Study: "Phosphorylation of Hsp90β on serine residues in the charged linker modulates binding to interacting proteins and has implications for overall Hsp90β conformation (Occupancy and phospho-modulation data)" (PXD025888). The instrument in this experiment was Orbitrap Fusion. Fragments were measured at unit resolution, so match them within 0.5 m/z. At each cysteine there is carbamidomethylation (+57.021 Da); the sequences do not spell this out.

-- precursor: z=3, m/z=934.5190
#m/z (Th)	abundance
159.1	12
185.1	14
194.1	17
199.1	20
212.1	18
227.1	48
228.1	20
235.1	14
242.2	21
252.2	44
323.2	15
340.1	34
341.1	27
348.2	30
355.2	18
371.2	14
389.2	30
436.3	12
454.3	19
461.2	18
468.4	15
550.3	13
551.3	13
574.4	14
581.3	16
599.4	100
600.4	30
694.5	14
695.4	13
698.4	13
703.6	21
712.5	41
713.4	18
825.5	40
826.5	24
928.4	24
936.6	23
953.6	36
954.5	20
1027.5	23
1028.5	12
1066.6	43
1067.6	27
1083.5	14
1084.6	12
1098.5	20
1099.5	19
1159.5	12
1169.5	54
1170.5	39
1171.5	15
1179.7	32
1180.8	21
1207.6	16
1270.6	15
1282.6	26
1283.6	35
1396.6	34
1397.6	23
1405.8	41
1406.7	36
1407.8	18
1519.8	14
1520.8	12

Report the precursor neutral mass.
The calculation (m/z − 1.00728) × 3 returns 2800.535 Da.

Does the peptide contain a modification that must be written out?
Yes. On the peptide: a heavy SILAC label on K2 and a heavy SILAC label on K25.

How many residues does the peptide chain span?
Peptide length = 25 residues.

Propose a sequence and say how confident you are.
GK[Label:13C(6)15N(2)]EIDFDDVAAINPELLQLLPLHPK[Label:13C(6)15N(2)]
Certainty: 0.99

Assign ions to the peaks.
y2 at 252.2 | y3 at 389.2 | y5 at 599.4 | y6 at 712.5 | y7 at 825.5 | y8 at 953.6 | y9 at 1066.6 | y10 at 1179.7 | y12 at 1405.8 | y12^2 at 703.6 | y13 at 1519.8 | b2 at 194.1 | b3 at 323.2 | b4 at 436.3 | b6 at 698.4 | b8 at 928.4 | b9 at 1027.5 | b10 at 1098.5 | b11 at 1169.5 | b12 at 1282.6 | b13 at 1396.6 | b22^2 at 1207.6 | y2-NH3 at 235.1 | y3-H2O at 371.2 | y5-H2O at 581.3 | y8-NH3 at 936.6 | y12-H2O^2 or y6-H2O at 694.5 | y5 isotope at 600.4 | y6 isotope at 713.4 | y7 isotope at 826.5 | y8 isotope at 954.5 | b9 isotope at 1028.5 | y9 isotope at 1067.6 | b11 isotope at 1170.5 | y10 isotope at 1180.8 | b13 isotope at 1397.6 | y12 isotope at 1406.7 | y13 isotope at 1520.8

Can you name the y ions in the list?
y2, y3, y5, y6, y7, y8, y9, y10, y12 and y13.